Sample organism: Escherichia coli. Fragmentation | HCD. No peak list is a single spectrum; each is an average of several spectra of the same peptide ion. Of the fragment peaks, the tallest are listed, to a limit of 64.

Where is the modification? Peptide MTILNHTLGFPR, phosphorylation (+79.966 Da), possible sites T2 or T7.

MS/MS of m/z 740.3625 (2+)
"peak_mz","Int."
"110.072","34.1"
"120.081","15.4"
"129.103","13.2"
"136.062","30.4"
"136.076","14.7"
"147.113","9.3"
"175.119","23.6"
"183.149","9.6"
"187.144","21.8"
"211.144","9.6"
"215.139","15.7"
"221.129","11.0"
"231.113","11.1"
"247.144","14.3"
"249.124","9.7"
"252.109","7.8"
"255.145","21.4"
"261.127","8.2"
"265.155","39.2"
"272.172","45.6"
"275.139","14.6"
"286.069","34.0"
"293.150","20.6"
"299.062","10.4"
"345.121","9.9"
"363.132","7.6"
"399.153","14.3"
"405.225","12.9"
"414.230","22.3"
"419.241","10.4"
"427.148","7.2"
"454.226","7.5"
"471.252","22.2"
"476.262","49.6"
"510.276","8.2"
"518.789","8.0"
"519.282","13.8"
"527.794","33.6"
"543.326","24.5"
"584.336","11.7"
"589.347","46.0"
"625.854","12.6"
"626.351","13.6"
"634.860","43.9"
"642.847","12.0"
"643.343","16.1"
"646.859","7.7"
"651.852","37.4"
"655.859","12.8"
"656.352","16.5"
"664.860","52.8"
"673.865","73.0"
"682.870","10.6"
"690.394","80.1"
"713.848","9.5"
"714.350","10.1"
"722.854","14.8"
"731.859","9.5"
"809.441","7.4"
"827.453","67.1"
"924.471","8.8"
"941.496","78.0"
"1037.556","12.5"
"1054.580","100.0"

Localized to T2: MT(+79.97)ILNHTLGFPR. ion(s): y6 at 690.394, y8 at 941.496 and y9 at 1054.580 | fits: T2 | does not fit: T7.

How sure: 0.99
Identified fragments: y9 = 1054.580, y6 = 690.394, y8 = 941.496, y7 = 827.453, y4 = 476.262, y5 = 589.347, y2 = 272.172, imm H = 110.072, y9²⁺ = 527.794, y1 = 175.119, y7²⁺ = 414.230, y8²⁺ = 471.252, TL-CO internal = 187.144, y2-NH3 = 255.145, TL internal = 215.139, imm F = 120.081, y9-NH3²⁺ = 519.282, y11-H3PO4²⁺ iso1 = 626.351, y7-H2O²⁺ = 405.225, y11-H3PO4²⁺ = 625.854, y9-NH3 = 1037.556, y10²⁺ = 584.336, y3 = 419.241, y8-NH3 = 924.471, y9-H2O²⁺ = 518.789, NH internal = 252.109, y7-H2O = 809.441